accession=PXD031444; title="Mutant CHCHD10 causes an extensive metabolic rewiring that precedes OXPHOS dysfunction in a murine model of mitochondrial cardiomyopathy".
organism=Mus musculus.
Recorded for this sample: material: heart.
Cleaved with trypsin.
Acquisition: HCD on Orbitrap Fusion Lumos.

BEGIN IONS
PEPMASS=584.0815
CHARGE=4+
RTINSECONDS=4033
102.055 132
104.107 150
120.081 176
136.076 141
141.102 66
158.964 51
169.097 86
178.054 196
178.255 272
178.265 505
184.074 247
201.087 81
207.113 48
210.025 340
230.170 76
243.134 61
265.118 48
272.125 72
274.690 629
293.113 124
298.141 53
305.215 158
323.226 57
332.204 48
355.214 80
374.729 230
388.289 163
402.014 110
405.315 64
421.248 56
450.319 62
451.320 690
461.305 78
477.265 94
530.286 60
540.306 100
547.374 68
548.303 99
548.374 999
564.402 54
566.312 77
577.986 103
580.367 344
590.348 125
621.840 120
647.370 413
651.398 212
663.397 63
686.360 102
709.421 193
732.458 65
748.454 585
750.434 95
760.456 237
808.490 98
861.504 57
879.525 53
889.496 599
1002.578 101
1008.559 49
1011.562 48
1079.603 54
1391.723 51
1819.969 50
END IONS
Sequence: FK[TMTpro]EVAEAYEVLSDPK[TMTpro]
Estimated confidence: 99%
Chemical formula: C95[13C]14H171N19[15N]4O32; Monoisotopic mass: 2332.2812 Da; Mass error: +6.7 ppm; Species: Mus musculus; Neutral mass: 2332.297 Da; Order not shown by the fragments: F1-E3, V10-L11
Ion assignments: immonium E at 102.055 | immonium F at 120.081 | immonium Y at 136.076 | int(AEA) at 272.125 | y2++ at 274.690 | tag ion at 305.215 | y3++ at 332.204 | b3++ at 355.214 | y1+ at 451.320 | b7++ at 540.306 | y2+ at 548.374 | b8++ at 621.840 | y3+ at 663.397 | b9++ at 686.360 | b3+ at 709.421 | int(K[TMTpro]EVA) at 732.458 | y4+ at 750.434 | b4+ at 808.490 | b5+ at 879.525 | b6+ at 1008.559 | b7+ at 1079.603